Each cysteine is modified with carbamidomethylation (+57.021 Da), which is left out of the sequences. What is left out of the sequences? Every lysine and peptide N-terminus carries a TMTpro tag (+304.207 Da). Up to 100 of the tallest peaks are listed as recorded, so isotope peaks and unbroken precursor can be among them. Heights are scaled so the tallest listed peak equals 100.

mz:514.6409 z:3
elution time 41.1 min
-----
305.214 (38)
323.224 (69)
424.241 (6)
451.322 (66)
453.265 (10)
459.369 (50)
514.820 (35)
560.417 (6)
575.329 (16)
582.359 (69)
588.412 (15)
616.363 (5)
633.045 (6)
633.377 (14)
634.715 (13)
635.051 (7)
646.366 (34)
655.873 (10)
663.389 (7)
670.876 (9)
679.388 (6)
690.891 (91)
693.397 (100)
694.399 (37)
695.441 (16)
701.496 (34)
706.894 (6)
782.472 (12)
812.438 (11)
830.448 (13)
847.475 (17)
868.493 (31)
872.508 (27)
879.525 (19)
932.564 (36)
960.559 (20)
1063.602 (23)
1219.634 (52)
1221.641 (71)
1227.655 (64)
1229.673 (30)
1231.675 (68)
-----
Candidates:
#1 RMAPSIMK [very high, 98%]
Modified residues: only the fixed ones
Error: -4.5 ppm
Explained intensity: 29%
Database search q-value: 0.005
Taxon: Homo sapiens
Neutral mass: 1540.901 Da
Peak annotations: 582.359 y2; 451.322 y1; 305.214 intact tag; 932.564 a6; 646.366 b3-NH3; 960.559 b6; 879.525 y5; 847.475 b5; 695.441 y3; 575.329 b2-NH3; 830.448 b5-NH3; 782.472 y4; 663.389 b3; 424.241 b5++

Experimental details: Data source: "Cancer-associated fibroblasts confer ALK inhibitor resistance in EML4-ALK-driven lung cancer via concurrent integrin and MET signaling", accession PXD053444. organism=Homo sapiens. Urea lysis, reduction/alkylation, Lys-C digestion, TMTpro 16-plex labelling, pooling, high-pH reversed-phase fractionation into 24 concatenated fractions; nanoLC C18 120-min gradient, Q Exactive HF-X, top-20 DDA.